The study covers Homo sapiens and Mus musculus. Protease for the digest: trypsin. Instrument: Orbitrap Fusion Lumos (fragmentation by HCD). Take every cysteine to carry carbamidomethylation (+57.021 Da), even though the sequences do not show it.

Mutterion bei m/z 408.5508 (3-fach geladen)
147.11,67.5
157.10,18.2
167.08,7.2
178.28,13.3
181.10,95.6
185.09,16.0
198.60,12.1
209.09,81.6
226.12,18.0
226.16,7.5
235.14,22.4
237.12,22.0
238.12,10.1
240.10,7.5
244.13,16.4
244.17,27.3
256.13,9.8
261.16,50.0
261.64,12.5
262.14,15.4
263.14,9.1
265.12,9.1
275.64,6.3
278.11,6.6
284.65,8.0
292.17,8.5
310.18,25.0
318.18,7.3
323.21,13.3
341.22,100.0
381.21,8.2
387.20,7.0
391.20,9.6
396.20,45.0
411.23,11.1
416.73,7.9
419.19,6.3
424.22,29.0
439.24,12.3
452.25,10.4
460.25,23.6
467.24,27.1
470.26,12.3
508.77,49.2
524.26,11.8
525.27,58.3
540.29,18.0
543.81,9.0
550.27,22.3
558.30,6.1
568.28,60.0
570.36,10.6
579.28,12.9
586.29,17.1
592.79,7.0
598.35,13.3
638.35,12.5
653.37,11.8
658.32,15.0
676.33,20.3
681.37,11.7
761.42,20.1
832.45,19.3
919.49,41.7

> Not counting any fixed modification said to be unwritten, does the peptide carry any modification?
No, none.

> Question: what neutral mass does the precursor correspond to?
1222.631 Da, where the mass equals 3 times (m/z − 1.00728).

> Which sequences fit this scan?
EQRATLTYNK (confidence 99%)

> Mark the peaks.
147.11 = y1, 568.28 = b5-H2O, 525.27 = y4, 261.16 = y2, 396.20 = b3-H2O, 424.22 = y3, 467.24 = b4-H2O, 586.29 = b5, 244.13 = y2-NH3, 638.35 = y5, 198.60 = b3-H2O++, 681.37 = b6-H2O, 263.14 = y4++, 284.65 = b5-H2O++, 240.10 = b2-H2O, 558.30 = a5